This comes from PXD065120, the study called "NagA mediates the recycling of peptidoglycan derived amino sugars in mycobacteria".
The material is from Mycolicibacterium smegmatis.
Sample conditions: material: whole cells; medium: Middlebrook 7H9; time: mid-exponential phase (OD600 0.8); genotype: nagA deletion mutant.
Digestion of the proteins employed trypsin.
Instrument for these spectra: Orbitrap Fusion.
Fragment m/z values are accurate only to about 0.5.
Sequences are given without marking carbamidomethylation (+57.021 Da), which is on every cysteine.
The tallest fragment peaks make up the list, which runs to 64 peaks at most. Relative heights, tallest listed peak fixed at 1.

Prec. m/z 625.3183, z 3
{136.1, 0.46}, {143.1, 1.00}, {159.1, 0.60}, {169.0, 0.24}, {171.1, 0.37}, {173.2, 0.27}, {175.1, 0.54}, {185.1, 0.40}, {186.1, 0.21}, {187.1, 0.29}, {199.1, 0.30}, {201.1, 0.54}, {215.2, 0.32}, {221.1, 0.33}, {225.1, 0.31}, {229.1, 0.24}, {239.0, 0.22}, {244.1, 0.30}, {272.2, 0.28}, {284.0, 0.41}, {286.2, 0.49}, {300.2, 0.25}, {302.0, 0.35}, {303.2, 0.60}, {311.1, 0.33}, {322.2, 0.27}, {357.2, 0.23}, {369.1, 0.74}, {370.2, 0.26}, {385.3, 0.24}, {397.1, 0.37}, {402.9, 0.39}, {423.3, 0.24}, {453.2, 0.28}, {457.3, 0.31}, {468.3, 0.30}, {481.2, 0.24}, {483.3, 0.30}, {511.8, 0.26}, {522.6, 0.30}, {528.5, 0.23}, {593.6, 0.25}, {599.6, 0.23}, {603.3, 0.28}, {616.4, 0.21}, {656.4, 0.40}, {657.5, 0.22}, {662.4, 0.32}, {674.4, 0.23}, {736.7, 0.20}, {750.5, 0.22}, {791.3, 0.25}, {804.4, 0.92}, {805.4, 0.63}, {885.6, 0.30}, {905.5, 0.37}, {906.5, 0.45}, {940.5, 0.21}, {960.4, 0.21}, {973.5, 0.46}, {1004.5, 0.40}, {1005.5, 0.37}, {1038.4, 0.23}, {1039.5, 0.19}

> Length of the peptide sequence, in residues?
Its length is 18 residues.

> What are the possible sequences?
EGDLADGIVVTPSHNPPR
Certainty: very high

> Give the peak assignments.
175.1 y1 | 272.2 y2 | 369.1 y3 | 185.1 y3++ | 483.3 y4 | 804.4 y7 | 905.5 y8 | 453.2 y8++ | 1004.5 y9 | 187.1 b2 | 302.0 b3 | 603.3 y5-NH3 | 169.0 b2-H2O | 284.0 b3-H2O | 397.1 b4-H2O | 159.1 a2 | 370.2 y3 isotope

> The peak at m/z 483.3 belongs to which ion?
The annotation at m/z 483.3 is y4, which stands for the last 4 residues (NPPR), charge 1+.

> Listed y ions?
y1, y2, y3, y4, y7, y8 and y9.